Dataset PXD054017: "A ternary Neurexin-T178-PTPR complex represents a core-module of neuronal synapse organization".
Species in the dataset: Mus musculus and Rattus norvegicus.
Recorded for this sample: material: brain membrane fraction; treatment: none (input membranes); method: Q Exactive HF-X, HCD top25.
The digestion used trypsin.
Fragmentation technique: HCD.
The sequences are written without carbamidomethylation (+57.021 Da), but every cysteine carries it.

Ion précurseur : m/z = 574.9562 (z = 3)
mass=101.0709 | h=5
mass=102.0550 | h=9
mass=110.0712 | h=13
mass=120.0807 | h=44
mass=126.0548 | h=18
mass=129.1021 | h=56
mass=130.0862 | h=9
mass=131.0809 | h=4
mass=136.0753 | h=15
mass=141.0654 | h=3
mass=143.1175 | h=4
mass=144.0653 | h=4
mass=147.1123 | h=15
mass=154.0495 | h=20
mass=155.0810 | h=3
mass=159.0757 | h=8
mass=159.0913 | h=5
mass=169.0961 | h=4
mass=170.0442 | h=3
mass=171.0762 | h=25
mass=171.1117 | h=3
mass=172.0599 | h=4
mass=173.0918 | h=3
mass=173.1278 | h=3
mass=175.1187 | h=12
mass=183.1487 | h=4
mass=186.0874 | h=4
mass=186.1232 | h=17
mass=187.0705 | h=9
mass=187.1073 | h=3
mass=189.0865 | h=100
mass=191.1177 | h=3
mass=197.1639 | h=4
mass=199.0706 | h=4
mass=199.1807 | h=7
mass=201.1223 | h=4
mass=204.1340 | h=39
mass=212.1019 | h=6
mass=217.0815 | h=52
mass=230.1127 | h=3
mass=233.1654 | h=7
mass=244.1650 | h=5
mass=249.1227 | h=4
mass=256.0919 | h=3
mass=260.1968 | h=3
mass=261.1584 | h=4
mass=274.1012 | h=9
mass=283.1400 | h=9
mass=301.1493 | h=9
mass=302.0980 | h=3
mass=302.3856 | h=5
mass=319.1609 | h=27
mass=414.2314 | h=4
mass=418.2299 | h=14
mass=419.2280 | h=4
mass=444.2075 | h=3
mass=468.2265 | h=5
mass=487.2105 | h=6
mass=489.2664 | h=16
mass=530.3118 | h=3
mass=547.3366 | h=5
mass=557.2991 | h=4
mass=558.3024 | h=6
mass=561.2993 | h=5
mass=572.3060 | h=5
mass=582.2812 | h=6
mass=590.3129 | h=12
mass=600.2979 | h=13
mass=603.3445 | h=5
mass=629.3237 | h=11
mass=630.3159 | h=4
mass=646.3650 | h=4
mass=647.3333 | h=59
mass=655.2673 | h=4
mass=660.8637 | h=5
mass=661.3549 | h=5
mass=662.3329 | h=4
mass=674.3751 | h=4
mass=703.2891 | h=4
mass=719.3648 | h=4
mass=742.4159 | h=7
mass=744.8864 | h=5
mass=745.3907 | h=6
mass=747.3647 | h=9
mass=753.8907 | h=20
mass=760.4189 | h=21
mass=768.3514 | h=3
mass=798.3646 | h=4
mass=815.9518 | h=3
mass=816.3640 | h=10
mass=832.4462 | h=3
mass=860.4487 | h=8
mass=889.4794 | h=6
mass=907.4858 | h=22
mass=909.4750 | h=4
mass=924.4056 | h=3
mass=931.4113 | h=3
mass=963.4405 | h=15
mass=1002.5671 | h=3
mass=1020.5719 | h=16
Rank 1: SEGEDGKLFIGTAVDGK
Certainty: 0.99
Calculated mass: 1721.8472 Da | Error: -0.2 ppm | Share of listed intensity explained: 70% | Bond coverage: 14 of 16 | Neutral mass: 1721.847 Da
Peak assignments:
189.09 a2
647.33 y7
129.10 y1-H2O
217.08 b2
120.08 imm F
204.13 y2
319.16 y3
907.49 y9
760.42 y8
753.89 y15^2
186.12 y2-H2O
1020.57 y10
489.27 y5
963.44 b9
147.11 y1
418.23 y4
590.31 y6
629.32 y7-H2O
102.06 imm E
187.07 internal EG
301.15 y3-H2O
130.09 y1-NH3
274.10 b3
159.08 internal GT
233.17 internal LF-CO
212.10 internal GTA-H2O
889.48 y9-H2O
745.39 y15-H2O^2 M+1
572.31 y6-H2O
661.35 y13^2 M+1
603.34 y12^2
660.86 y13^2
744.89 y15-H2O^2
131.08 internal GT-CO
414.23 internal DGKL
199.07 b2-H2O
798.36 b8-H2O
143.12 internal IG-CO
261.16 internal LF
703.29 b7
419.23 internal FIGT
171.11 internal IG
155.08 internal TA-H2O
230.11 internal GTA
302.10 internal GED
256.09 b3-H2O
187.11 y2-NH3
141.07 internal GT-H2O
1002.57 y10-H2O
173.09 internal TA